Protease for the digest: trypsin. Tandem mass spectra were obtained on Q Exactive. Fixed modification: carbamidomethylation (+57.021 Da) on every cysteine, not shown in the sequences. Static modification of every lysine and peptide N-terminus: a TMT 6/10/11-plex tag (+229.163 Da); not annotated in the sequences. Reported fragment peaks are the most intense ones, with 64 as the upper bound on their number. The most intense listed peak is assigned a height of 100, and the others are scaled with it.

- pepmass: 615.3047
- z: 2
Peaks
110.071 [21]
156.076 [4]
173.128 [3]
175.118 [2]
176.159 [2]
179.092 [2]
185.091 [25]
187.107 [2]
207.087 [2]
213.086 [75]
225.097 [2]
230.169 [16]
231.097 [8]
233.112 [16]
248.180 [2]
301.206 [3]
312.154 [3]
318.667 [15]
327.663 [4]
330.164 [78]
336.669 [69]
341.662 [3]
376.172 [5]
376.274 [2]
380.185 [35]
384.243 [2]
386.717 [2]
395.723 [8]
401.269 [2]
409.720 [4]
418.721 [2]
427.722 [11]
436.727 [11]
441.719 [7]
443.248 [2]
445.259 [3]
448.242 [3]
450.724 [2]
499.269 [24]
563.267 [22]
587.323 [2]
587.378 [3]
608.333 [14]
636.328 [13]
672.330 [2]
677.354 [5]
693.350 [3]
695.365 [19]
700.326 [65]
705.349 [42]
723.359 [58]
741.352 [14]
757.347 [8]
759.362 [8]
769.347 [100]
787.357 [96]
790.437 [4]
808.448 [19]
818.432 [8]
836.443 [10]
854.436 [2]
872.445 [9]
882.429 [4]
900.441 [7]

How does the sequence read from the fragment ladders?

Precursor record: m/z 615.3047 | charge 2+ | neutral mass 1228.595 Da.

y ladder from the C-terminus, baseline water + proton = 19.018:
y2 233.112: +214.094 = perhaps D + V (order unknown)
y3 330.164: +97.052 = P
y4 443.248: +113.084 = L/I
Final y -> MH+: 786.35 = a gap that this step does not resolve

The b ladder begins at 1.007 (a proton) and is read from the N-terminus:
b1 301.206: +300.199 = A with the terminal +229.16
b2 448.242: +147.036 = M(+15.99)
b3 563.267: +115.025 = D
b4 700.326: +137.059 = H
b5 787.357: +87.031 = S
b6 900.441: +113.084 = L/I
From the last b ion up to MH+ less water: 311.15 = a gap that this step does not resolve

Sequence with mass gaps: AM[Oxidation]DHSLP[gap 214.094]. Each L may be isoleucine.

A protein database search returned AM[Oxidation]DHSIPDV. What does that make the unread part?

214.094 = DV (calculated 214.095)
Peptide mass: 1228.596 Da (calculated).

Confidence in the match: confident
What each peak is: immonium H 110.07, internal-PD-CO 185.09, internal-HS-H2O 207.09, internal-PD 213.09, internal-HS 225.10, intact tag 230.17, y2 233.11, b1 301.21, y3-H2O 312.15, y3 330.16, b4-H2O++ 341.66, b2-CH4SO 384.24, b6-H2O++ 441.72, y4 443.25, b2 448.24, b6++ 450.72, b3-CH4SO 499.27, b3 563.27, b4-CH4SO 636.33, a4 672.33, b4 700.33, b5-CH4SO 723.36, a5 759.36, b5-H2O 769.35, b5 787.36, b6-CH4SO 836.44, a6 872.45, b6-H2O 882.43, b6 900.44